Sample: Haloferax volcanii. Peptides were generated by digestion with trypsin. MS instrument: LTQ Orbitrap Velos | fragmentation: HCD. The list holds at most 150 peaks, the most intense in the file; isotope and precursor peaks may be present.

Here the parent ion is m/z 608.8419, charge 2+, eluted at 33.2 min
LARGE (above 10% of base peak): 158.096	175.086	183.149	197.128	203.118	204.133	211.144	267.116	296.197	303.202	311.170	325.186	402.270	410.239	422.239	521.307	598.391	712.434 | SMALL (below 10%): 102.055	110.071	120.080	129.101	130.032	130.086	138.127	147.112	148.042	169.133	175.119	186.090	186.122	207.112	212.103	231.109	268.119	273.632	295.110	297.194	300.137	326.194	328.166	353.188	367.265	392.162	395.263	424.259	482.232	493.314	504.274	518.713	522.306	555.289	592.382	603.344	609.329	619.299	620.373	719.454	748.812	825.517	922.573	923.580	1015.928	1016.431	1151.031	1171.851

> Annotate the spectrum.
ion	m/z
F immonium	120.080
y1-H2O	129.101
y1-NH3	130.086
y1	147.112
y2-H2O	186.122
y2	204.133
a2	267.116
a2 M+1	268.119
b2	295.110
internal-PVV	296.197
y3	303.202
internal-NPV	311.170
internal-PLN	325.186
b3-CH4SO	328.166
b3	392.162
internal-PVVV	395.263
y4	402.270
internal-NPVV	410.239
internal-PLNP	422.239
internal-PLNPV	521.307
internal-PLNPV M+1	522.306
b5-CH4SO	555.289
y6	598.391
internal-PLNPVV	620.373
y7	712.434
y8	825.517
y9	922.573
y9 M+1	923.580

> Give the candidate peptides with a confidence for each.
1. M[+15.9949]FPLNPVVVGK | confident

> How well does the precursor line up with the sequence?
Calculated m/z: 608.8416; error: +0.6 ppm.